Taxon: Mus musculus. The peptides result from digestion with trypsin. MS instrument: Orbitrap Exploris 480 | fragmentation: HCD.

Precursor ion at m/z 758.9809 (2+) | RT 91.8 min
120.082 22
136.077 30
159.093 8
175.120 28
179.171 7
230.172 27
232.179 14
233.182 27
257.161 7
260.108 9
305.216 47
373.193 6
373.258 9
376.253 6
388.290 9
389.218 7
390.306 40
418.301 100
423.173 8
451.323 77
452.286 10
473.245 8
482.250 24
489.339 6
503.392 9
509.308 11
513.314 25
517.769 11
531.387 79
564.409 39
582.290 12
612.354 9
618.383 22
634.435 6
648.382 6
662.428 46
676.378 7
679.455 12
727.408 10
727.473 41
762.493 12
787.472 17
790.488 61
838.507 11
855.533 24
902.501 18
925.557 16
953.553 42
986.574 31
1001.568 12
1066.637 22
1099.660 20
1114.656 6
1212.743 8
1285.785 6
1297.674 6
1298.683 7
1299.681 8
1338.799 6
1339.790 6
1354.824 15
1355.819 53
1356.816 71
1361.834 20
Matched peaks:
  451.323 y1 +K[TMTpro]
  564.409 y2 +L
  727.473 y3 +Y
  855.533 y4 +Q
  986.574 y5 +M
  1099.660 y6 +I
  418.301 b1 +[TMTpro]-L
  531.387 b2 +I
  662.428 b3 +M
  790.488 b4 +Q
  953.553 b5 +Y
  1066.637 b6 +L
  838.507 y4-NH3
  390.306 a1
  503.392 a2
  634.435 a3
  762.493 a4
  925.557 a5
  260.108 int. MQ
  373.193 int. IMQ
  423.173 int. MQY
  136.077 imm(Y)
  305.216 whole tag
Candidate peptides:
1) [TMTpro]-LIMQYLK[TMTpro]	99%
Modifications: a TMTpro tag on the N-terminus and a TMTpro tag on K7 | Error: +8.5 ppm | Explained intensity: 56% | Protein: WD40 repeat-containing protein SMU1 (Smu1, Q3UKJ7) | Position in protein: 13-19 | Neutral mass: 1515.947 Da